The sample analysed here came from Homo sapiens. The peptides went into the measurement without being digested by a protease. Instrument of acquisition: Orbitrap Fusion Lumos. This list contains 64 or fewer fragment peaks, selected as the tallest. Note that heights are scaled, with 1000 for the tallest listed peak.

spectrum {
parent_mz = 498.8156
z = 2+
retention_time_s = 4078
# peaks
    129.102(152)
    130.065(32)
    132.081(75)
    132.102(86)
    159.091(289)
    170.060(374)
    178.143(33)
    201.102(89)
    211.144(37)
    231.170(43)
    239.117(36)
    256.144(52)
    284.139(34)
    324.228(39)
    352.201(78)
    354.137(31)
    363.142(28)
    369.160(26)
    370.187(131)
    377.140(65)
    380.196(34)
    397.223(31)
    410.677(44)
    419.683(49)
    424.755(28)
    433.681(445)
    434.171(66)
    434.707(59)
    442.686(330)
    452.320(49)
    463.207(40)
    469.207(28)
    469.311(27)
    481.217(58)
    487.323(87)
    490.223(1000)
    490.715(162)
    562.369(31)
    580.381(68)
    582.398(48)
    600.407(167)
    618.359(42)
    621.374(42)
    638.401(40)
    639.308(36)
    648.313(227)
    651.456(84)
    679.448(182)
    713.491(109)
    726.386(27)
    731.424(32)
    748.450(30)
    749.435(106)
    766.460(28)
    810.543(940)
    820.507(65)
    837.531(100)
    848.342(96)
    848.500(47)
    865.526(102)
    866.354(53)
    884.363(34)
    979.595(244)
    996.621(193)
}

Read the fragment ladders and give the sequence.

The precursor at m/z 498.8156, charge 2+, has a neutral mass of 995.617 Da.

y ions: C-terminus first, starting mass water plus a proton (19.018):
y1 132.102: +113.084 = L/I
y2 231.170: +99.068 = V
y4 487.323: +256.153 = a gap that may be K + Q (this step gives no order)
y5 600.407: +113.084 = L/I
y6 713.491: +113.084 = L/I
y7 810.543: +97.052 = P
The gap from the last y ion to the whole peptide (MH+) is 186.08, which corresponds to W

b ladder (N-terminus first), start = proton (1.007):
b2 284.139: +283.132 = a gap that may be P + W (this step gives no order)
b3 397.223: +113.084 = L/I
b5 638.401: +241.178 = a gap that may be K + L/I (this step gives no order)
b6 766.460: +128.059 = Q
b7 865.526: +99.066 = V
Beyond the last b ion, up to the whole peptide (MH+, less water): 113.09 = L/I

Between the cleavages of b 638.401 and y 487.323, by the precursor mass: 128.09 = K

The spectrum is assigned to WPLLKQVL, calculated mass 995.617 Da. Telling L from I takes more than these masses.

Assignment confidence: 99%
Fragment ions: y1 132.102; imm. W 159.091; y2 231.170; a2 256.144; b2 284.139; internal PLL 324.228; b3 397.223; b7-NH3++ 424.755; internal PLLK 452.320; y4-H2O 469.311; y4 487.323; internal PLLKQ 580.381; y5 600.407; b5-NH3 621.374; b5 638.401; internal PLLKQV 679.448; y6 713.491; b6-H2O 748.450; b6-NH3 749.435; b6 766.460; y7 810.543; a7 837.531; b7-NH3 848.500; b7 865.526; precursor 996.621